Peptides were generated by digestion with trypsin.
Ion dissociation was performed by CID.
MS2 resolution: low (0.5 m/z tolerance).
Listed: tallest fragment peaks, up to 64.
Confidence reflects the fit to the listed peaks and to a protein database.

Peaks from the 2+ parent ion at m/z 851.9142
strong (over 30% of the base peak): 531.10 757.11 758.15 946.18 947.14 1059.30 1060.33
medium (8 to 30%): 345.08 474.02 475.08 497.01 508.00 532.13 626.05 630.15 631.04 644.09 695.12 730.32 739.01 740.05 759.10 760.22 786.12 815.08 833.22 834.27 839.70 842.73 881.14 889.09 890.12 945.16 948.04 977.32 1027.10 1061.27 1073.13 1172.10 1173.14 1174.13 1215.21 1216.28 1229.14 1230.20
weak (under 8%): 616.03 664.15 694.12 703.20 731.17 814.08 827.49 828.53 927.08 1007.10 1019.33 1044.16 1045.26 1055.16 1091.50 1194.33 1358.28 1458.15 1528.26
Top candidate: GWDEGVLGMQVGEVAR (prob. 0.99)
Elemental formula: C73H115N21O24S | Calculated monoisotopic mass: 1701.8145 Da | Mass error: -0.4 ppm | Measured neutral mass: 1701.814 Da | Order not shown by the fragments: G1-W2, D3-V6, V14-R16
Fragment ions: y3+ (345.08) | y4+ (474.02) | y5+ (531.10) | y5+ 13C (532.13) | a6+ (616.03) | b6-H2O+ (626.05) | y6+ (630.15) | y6+ 13C (631.04) | b6+ (644.09) | y14++ (730.32) | b7+ (757.11) | y7+ (758.15) | y7+ 13C (759.10) | a8+ (786.12) | b8+ (814.08) | prec-H2O++ (842.73) | y8+ (889.09) | y8+ 13C (890.12) | b9-H2O+ (927.08) | b9+ (945.16) | y9+ (946.18) | y9+ 13C (947.14) | b10-H2O+ (1055.16) | y10+ (1059.30) | b10+ (1073.13) | b13+ (1358.28)